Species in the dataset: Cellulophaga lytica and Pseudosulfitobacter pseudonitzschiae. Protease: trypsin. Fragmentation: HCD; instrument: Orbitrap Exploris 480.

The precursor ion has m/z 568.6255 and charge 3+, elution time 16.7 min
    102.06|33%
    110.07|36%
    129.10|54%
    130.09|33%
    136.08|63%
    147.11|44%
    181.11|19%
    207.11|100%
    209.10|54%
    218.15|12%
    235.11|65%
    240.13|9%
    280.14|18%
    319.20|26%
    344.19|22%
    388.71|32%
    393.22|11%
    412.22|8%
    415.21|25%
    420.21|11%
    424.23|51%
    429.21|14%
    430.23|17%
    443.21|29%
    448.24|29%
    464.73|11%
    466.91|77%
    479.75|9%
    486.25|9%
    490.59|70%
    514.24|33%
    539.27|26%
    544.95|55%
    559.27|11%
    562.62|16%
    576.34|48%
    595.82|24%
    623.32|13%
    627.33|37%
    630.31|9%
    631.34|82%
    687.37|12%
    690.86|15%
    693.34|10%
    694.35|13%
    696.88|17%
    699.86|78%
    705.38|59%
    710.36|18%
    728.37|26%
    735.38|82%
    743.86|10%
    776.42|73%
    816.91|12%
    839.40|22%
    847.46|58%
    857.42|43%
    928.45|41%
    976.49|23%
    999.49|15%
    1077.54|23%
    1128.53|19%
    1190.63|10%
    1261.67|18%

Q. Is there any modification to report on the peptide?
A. The answer is no.

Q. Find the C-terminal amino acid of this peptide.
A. The residue is lysine (K).

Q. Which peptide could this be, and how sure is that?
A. AYAHALTEAAEKETAK, 99%

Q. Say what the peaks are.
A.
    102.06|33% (imm(E))
    110.07|36% (imm(H))
    129.10|54% (y1-18)
    130.09|33% (y1-17)
    136.08|63% (imm(Y))
    147.11|44% (y1)
    181.11|19% (internal AH-28)
    207.11|100% (a2)
    209.10|54% (internal AH)
    218.15|12% (y2)
    235.11|65% (b2)
    240.13|9% (?)
    280.14|18% (internal AHA)
    319.20|26% (y3)
    344.19|22% (y6-18^2)
    388.71|32% (y7^2)
    393.22|11% (internal AHAL)
    412.22|8% (?)
    415.21|25% (a4)
    420.21|11% (b8-18^2)
    424.23|51% (y8^2)
    429.21|14% (b8^2)
    430.23|17% (y4-18)
    443.21|29% (b4)
    448.24|29% (y4)
    464.73|11% (b9^2)
    466.91|77% (y13^3)
    479.75|9% (y9-18^2)
    486.25|9% (a5)
    490.59|70% (y14^3)
    514.24|33% (b5)
    539.27|26% (y10^2)
    544.95|55% (y15^3)
    559.27|11% (?)
    562.62|16% (parent-18^3)
    576.34|48% (y5)
    595.82|24% (y11^2)
    623.32|13% (?)
    627.33|37% (b6)
    630.31|9% (?)
    631.34|82% (y12^2)
    687.37|12% (y6-18)
    690.86|15% (y13-18^2)
    693.34|10% (b13^2)
    694.35|13% (?)
    696.88|17% (?)
    699.86|78% (y13^2)
    705.38|59% (y6)
    710.36|18% (b7-18)
    728.37|26% (b7)
    735.38|82% (y14^2)
    743.86|10% (b14^2)
    776.42|73% (y7)
    816.91|12% (y15^2)
    839.40|22% (b8-18)
    847.46|58% (y8)
    857.42|43% (b8)
    928.45|41% (b9)
    976.49|23% (y9)
    999.49|15% (b10)
    1077.54|23% (y10)
    1128.53|19% (b11)
    1190.63|10% (y11)
    1261.67|18% (y12)